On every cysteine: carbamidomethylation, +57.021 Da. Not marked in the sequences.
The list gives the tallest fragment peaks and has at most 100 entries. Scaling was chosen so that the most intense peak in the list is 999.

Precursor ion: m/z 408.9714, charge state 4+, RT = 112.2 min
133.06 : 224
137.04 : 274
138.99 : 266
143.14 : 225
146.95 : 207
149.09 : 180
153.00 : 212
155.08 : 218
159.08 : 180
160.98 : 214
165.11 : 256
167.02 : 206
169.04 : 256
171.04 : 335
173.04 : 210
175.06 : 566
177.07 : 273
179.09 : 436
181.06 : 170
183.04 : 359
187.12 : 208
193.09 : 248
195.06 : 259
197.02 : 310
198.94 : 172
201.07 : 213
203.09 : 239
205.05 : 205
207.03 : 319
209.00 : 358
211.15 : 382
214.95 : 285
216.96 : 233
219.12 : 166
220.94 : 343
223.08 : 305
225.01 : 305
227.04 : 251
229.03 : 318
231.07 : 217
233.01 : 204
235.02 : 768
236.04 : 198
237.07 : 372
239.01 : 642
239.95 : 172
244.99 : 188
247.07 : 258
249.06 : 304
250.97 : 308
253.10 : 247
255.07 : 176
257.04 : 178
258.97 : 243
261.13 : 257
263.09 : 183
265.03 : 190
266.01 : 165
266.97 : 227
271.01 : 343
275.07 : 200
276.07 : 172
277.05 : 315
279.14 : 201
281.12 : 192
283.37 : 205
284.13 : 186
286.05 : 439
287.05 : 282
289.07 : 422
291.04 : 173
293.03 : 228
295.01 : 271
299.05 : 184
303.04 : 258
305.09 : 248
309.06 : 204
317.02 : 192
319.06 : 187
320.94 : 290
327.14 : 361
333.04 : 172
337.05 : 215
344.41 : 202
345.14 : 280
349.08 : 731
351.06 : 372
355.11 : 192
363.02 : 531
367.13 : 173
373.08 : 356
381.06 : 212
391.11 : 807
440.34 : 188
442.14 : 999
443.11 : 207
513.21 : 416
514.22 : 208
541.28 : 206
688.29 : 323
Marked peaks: no assignments
Possible peptides: not identified
Neutral mass: 1631.856 Da

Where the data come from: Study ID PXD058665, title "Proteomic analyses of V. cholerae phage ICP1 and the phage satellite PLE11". The study covers Vibrio cholerae O1 biovar El Tor str. N16961 and Vibrio phage ICP1_2006_E. enzyme=trypsin. Peptides were fragmented with HCD and the spectra were recorded on Orbitrap Fusion Lumos. Fragment masses are of low resolution, good to about 0.5 m/z.